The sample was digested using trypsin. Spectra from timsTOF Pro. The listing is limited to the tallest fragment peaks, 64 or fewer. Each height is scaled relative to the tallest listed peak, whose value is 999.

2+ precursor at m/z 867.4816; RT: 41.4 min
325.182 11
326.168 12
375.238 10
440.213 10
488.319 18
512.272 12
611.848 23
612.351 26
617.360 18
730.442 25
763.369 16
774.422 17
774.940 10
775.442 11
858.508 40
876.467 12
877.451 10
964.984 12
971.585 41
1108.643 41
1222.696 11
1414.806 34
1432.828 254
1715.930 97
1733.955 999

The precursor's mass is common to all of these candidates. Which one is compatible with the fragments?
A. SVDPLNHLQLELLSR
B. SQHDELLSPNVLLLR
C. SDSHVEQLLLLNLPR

A, peptide SVDPLNHLQLELLSR. Matched b and y ions stand at 14 for A, 0 for B and 0 for C.

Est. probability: 99%
Fragment assignments:
375.24 y3
440.21 internal-DPLN
488.32 y4
512.27 b5
611.85 y10++
612.35 y10++ M+1
617.36 y5
730.44 y6
763.37 b7
774.42 y13++
858.51 y7
876.47 b8
971.59 y8
1108.64 y9
1222.70 y10
1414.81 y12-H2O
1432.83 y12
1733.96 prec